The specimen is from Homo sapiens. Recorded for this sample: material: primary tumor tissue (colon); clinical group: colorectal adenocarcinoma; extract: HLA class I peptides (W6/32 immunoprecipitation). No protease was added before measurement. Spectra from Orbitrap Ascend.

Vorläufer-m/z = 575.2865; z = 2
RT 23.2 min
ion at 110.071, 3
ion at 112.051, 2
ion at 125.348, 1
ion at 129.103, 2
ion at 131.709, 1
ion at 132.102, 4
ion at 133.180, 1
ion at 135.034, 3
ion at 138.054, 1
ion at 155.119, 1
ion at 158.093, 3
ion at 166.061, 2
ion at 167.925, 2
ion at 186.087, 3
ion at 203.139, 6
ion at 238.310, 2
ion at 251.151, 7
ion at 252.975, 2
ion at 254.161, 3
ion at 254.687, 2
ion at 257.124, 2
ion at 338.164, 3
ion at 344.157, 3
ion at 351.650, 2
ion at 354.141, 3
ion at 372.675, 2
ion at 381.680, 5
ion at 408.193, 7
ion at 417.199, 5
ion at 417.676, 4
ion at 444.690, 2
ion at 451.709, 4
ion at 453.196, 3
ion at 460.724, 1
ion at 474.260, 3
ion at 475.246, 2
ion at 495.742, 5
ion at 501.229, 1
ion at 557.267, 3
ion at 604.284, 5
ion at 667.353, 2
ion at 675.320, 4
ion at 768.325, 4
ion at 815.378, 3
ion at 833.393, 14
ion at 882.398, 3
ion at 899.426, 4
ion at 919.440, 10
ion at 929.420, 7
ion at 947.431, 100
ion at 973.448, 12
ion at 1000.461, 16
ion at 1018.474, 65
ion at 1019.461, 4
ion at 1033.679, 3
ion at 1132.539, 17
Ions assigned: 132.10 [y1]; 203.14 [y2]; 899.43 [y8]; 251.15 [b2]; 475.25 [b4]; 833.39 [b7]; 417.20 [b7²⁺]; 947.43 [b8]; 1018.47 [b9]; 882.40 [y8-NH3]; 1019.46 [y9-NH3]; 815.38 [b7-H2O]; 408.19 [b7-H2O²⁺]; 929.42 [b8-H2O]; 1000.46 [b9-H2O]; 501.23 [b9-NH3²⁺]; 919.44 [a8]; 158.09 [int NA-CO]; 186.09 [int NA]; 110.07 [immonium H]
Proposed sequence: LHHSTQENAI
Estimated confidence: secure, 99%
Modified residues: none
Formula: C48H76N16O17
Calculated monoisotopic mass: 1148.5574 Da
Precursor error: +0.9 ppm
Cleavages seen: 5 of 9
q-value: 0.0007
Protein: Secreted frizzled-related protein 4 (SFRP4, Q6FHJ7)
Protein positions: 46-55
Measured neutral mass: 1148.558 Da